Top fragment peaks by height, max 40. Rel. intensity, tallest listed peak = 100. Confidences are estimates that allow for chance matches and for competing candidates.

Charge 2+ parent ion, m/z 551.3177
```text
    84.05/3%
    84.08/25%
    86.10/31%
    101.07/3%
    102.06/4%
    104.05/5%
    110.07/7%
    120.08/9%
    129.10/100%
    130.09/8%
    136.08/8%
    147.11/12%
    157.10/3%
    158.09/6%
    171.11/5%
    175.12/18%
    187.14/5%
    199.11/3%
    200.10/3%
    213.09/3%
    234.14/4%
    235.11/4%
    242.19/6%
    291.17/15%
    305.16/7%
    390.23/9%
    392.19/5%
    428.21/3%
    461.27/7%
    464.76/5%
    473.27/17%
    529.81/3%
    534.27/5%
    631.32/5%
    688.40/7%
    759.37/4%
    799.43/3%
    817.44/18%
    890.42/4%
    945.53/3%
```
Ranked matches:
* (carb)-IKENLAVGSK (0.99)
PTMs: carbamylation on the N-terminus
Molecular formula: C47H84N14O16
Monoisotopic mass: 1100.6190 Da
Mass error: +1.7 ppm
Bond coverage: 8 of 9
From protein: Desmocollin-3 (DSC3, Q14574)
Protein positions: 480-489
Taxon: Homo sapiens
Neutral mass: 1100.621 Da
Explained peaks:
```text
    84.05/3% = E-H2O immonium
    84.08/25% = K-NH3 immonium
    86.10/31% = L/I immonium
    101.07/3% = unknown
    102.06/4% = E immonium
    104.05/5% = unknown
    110.07/7% = unknown
    120.08/9% = unknown
    129.10/100% = a1
    130.09/8% = y1-NH3
    136.08/8% = unknown
    147.11/12% = y1
    157.10/3% = b1
    158.09/6% = unknown
    171.11/5% = internal AV
    175.12/18% = unknown
    187.14/5% = unknown
    199.11/3% = unknown
    200.10/3% = unknown
    213.09/3% = unknown
    234.14/4% = y2
    235.11/4% = unknown
    242.19/6% = unknown
    291.17/15% = y3
    305.16/7% = unknown
    390.23/9% = y4
    392.19/5% = unknown
    428.21/3% = internal ENLA
    461.27/7% = y5
    464.76/5% = y9-NH3²⁺
    473.27/17% = y9²⁺
    529.81/3% = unknown
    534.27/5% = unknown
    631.32/5% = unknown
    688.40/7% = y7
    759.37/4% = unknown
    799.43/3% = y8-H2O
    817.44/18% = y8
    890.42/4% = unknown
    945.53/3% = y9
```

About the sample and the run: Source species: Homo sapiens. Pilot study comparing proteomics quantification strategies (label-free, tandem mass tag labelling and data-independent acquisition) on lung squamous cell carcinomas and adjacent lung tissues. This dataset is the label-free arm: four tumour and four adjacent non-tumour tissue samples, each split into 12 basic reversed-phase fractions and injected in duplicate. Recorded for this sample: material: lung tissue; clinical group: lung squamous cell carcinoma tumor; method: label-free LC-MS/MS, Q Exactive, basic reversed-phase fractionation; fraction: bRPLC fraction 09. For digestion, trypsin was used. Ions fragmented via HCD.